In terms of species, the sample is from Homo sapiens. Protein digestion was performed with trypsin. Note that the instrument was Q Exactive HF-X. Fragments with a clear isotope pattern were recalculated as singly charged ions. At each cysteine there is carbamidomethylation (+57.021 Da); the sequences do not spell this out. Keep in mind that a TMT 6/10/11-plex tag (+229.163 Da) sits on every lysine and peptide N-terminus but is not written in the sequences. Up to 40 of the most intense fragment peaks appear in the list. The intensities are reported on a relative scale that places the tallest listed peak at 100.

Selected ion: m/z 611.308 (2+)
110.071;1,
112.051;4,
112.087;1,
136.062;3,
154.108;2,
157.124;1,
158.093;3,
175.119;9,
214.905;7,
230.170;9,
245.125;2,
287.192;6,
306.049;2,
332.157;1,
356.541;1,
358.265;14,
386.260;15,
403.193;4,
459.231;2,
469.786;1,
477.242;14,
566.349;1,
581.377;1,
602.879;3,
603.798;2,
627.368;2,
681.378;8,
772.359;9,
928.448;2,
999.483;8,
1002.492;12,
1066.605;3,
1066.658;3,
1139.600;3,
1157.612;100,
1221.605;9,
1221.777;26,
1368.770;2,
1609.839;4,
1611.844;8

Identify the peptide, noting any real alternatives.
GVPM[Oxidation]DQSSR
ID confidence: near certain, 99%
Lower-ranked matches: -

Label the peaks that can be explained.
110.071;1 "unassigned",
112.051;4 "unassigned",
112.087;1 "imm R-NH3",
136.062;3 "unassigned",
154.108;2 "unassigned",
157.124;1 "unassigned",
158.093;3 "y1-NH3",
175.119;9 "y1",
214.905;7 "unassigned",
230.170;9 "tag ion",
245.125;2 "y2-NH3",
287.192;6 "b1",
306.049;2 "unassigned",
332.157;1 "y3-NH3",
356.541;1 "unassigned",
358.265;14 "a2",
386.260;15 "b2",
403.193;4 "unassigned",
459.231;2 "y4-H2O",
469.786;1 "unassigned",
477.242;14 "y4",
566.349;1 "b4-CH4SO",
581.377;1 "unassigned",
602.879;3 "unassigned",
603.798;2 "unassigned",
627.368;2 "unassigned",
681.378;8 "b5-CH4SO",
772.359;9 "y7-CH4SO",
928.448;2 "unassigned",
999.483;8 "unassigned",
1002.492;12 "unassigned",
1066.605;3 "unassigned",
1066.658;3 "unassigned",
1139.600;3 "unassigned",
1157.612;100 "unassigned",
1221.605;9 "parent",
1221.777;26 "unassigned",
1368.770;2 "unassigned",
1609.839;4 "unassigned",
1611.844;8 "unassigned"

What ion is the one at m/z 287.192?
Peak at m/z 287.192, assigned b1: the first residue (G), charge 1+.

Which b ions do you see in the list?
b1 and b2.

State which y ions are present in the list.
y1 and y4.